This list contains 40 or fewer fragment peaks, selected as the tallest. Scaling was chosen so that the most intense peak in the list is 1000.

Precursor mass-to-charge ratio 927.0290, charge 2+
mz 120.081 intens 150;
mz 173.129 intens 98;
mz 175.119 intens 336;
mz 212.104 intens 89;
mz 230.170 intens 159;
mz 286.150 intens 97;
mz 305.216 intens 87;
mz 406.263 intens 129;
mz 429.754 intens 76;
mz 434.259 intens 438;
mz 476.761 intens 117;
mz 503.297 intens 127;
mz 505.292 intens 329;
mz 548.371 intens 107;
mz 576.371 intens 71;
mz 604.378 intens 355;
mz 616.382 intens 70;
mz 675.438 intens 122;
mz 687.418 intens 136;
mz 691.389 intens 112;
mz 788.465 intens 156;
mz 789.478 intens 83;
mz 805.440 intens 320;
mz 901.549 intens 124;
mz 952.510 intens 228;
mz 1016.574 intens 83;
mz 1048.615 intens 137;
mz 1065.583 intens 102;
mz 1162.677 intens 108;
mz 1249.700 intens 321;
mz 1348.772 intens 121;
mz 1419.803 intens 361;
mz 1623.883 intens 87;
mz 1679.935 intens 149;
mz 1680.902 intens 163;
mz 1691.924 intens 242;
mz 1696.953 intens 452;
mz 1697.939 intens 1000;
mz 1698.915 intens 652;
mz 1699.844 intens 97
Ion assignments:
b1 434.259
y13 1419.803
y1 175.119
b2 505.292
y11 1249.700
b5 805.440
b6 952.510
y7 788.465
F immonium 120.081
y9 1048.615
y6 687.418
a1 406.263
y4 503.297
y8 901.549
y12 1348.772
b4 691.389
y10 1162.677
b7 1065.583
y2-NH3 286.150
whole tag 305.216
a3 576.371
y5 616.382
Sequences that fit:
* (tmtpro)-EAVSNFLTALSLQR 99%
Precursor error: +3.0 ppm
Bond coverage: 11 of 13
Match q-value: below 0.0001
Observed mass: 1852.043 Da
Order not shown by the fragments: S11-Q13

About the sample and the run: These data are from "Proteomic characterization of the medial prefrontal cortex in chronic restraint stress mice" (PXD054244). Species: Mus musculus. Conditions of this sample: material: medial prefrontal cortex. Peptides were produced with trypsin as the protease. The mass spectrometer used for acquisition was Orbitrap Fusion Lumos.